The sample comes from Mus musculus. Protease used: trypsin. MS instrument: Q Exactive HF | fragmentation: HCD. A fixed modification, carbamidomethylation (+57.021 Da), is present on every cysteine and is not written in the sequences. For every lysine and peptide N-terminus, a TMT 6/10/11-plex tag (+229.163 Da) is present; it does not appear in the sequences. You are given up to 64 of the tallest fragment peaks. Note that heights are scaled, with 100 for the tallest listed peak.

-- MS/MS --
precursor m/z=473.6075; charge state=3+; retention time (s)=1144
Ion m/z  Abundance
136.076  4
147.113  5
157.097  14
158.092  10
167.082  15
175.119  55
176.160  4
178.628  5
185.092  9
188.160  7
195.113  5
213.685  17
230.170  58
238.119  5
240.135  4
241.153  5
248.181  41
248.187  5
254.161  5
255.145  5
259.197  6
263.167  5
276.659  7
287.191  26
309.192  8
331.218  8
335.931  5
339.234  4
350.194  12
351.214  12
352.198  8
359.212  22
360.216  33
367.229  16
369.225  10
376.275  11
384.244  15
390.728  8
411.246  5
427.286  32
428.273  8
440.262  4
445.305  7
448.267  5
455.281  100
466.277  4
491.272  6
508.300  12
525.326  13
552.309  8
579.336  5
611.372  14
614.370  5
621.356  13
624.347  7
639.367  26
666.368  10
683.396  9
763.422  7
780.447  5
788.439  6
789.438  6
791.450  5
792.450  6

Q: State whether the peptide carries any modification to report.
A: Nope.

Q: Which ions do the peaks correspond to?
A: 175.119 is y1 +R; 331.218 is y2 +R; 428.273 is y3 +P; 525.326 is y4 +P; 263.167 is y4^2; 683.396 is y6 +SA; 780.447 is y7 +P; 390.728 is y7^2; 287.191 is b1 +G; 384.244 is b2 +P; 455.281 is b3 +A; 639.367 is b5 +PS; 158.092 is y1-17; 411.246 is y3-17; 508.300 is y4-17; 579.336 is y5-17; 666.368 is y6-17; 763.422 is y7-17; 621.356 is b5-18; 259.197 is a1; 427.286 is a3; 611.372 is a5; 157.097 is internal PS-28; 167.082 is internal PS-18; 185.092 is internal PS; 195.113 is internal PP; 254.161 is internal PR; 351.214 is internal PPR; 230.170 is whole tag

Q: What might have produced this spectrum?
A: {"GPAPSPSAPPRR": "99%"}

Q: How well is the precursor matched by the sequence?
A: Calculated m/z 473.6070 implies an error of +1.0 ppm.

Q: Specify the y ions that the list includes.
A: y1, y2, y3, y4, y6 and y7.

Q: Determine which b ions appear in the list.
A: b1, b2, b3 and b5.

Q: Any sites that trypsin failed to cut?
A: Uncut after R11; total 1.